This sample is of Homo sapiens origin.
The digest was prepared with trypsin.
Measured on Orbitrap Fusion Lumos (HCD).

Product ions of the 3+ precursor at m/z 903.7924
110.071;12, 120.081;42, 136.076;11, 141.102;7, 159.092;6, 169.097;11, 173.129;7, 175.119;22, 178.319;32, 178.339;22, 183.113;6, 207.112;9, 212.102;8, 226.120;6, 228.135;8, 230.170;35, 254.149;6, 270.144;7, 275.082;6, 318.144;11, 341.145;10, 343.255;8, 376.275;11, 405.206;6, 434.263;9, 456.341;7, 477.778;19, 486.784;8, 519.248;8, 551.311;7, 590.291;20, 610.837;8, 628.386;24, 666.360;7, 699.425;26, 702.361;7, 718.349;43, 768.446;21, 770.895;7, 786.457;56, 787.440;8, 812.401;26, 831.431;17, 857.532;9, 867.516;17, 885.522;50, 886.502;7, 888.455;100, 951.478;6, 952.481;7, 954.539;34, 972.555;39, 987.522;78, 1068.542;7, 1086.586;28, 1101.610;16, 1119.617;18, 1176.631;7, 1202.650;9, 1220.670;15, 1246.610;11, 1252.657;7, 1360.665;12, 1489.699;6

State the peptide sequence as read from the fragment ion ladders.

Precursor m/z = 903.7924, charge = 3+, neutral mass = 2708.355 Da.

y-ion series, C-terminus onward, starting at 19.018 (water plus a proton):
y1 175.119: +156.101 = R
y3 405.206: +230.087 = maybe E + T; order not shown
y4 519.248: +114.042 = N
y5 590.291: +71.043 = A
y6 718.349: +128.058 = Q
y7 831.431: +113.082 = L/I
y8 888.455: +57.024 = G
y9 987.522: +99.067 = V
y10 1086.586: +99.064 = V
y11 1246.610: +160.024 = C(+57.02)
y12 1360.665: +114.055 = N
y13 1489.699: +129.034 = E
Beyond the last y ion, up to the whole peptide (MH+): 1219.66 = a gap (residues unknown)

b series, read from the N-terminus, starting from a proton (1.007):
b1 343.255: +342.248 = L/I with the terminal +229.16
b2 456.341: +113.086 = L/I
b4 628.386: +172.045 = maybe D + G; order not shown
b5 699.425: +71.039 = A
b6 786.457: +87.032 = S
b7 885.522: +99.065 = V
b8 972.555: +87.033 = S
b9 1119.617: +147.062 = F
b10 1220.670: +101.053 = T

Combined: [TMT6plex]-LL[172.045]ASVSFTENC[Carbamidomethyl]VVGLQAN[230.087]R. These steps give only the mass of each gap. L is written for L/I.

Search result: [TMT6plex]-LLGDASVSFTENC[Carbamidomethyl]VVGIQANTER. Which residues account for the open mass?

172.045 = GD (calculated 172.048)
230.087 = TE (calculated 230.090)
Peptide mass: 2708.364 Da (calculated).

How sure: secure, 99%
Peak identities: y1 +R = 175.119; y3 +TE = 405.206; y4 +N = 519.248; y5 +A = 590.291; y6 +Q = 718.349; y7 +I = 831.431; y8 +G = 888.455; y9 +V = 987.522; y10 +V = 1086.586; y11 +C[Carbamidomethyl] = 1246.610; y12 +N = 1360.665; y13 +E = 1489.699; b1 +[TMT6plex]-L = 343.255; b2 +L = 456.341; b4 +GD = 628.386; b5 +A = 699.425; b6 +S = 786.457; b7 +V = 885.522; b8 +S = 972.555; b9 +F = 1119.617; b10 +T = 1220.670; b6-H2O = 768.446; b7-H2O = 867.516; b8-H2O = 954.539; b9-H2O = 1101.610; b10-H2O = 1202.650; a7 = 857.532; internal NC[Carbamidomethyl] = 275.082; imm. F = 120.081; intact tag = 230.170